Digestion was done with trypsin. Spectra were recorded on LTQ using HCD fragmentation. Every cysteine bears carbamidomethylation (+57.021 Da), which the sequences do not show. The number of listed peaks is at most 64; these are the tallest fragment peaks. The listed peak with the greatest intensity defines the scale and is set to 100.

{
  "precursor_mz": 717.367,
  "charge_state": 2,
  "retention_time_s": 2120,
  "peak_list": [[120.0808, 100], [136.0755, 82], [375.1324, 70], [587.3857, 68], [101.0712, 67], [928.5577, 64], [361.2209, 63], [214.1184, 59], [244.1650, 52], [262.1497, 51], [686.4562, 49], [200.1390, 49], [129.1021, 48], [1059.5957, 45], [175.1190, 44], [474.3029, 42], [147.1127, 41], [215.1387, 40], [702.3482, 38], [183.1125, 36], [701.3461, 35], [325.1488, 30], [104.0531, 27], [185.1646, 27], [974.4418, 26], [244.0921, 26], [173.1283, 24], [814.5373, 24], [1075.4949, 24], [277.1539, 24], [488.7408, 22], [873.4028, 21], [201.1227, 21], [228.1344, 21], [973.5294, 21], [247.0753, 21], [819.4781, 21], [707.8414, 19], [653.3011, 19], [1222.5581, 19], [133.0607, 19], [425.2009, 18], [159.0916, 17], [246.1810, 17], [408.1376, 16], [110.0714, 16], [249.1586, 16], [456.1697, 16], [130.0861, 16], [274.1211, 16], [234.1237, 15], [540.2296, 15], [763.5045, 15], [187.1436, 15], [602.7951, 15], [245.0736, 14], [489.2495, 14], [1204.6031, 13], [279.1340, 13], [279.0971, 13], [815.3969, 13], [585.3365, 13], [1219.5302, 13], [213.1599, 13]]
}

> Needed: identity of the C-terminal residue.
Residue: arginine (R).

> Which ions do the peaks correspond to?
101.0712: immonium Q; 104.0531: immonium M; 175.1190: y1; 247.0753: b2; 262.1497: y2; 361.2209: y3; 375.1324: b3; 474.3029: y4; 587.3857: y5; 686.4562: y6; 928.5577: y8; 1059.5957: y9

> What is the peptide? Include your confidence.
1. MDQMNQVLIVSR | confident, 99%
Further peaks fit a co-eluting peptide: VNFTTGYIDYDK, charge 2, m/z 718.34; its peaks: 147.1127: y1; 214.1184: b2; 425.2009: y3; 540.2296: y4; 873.4028: y7; 974.4418: y8; 1075.4949: y9; 1222.5581: y10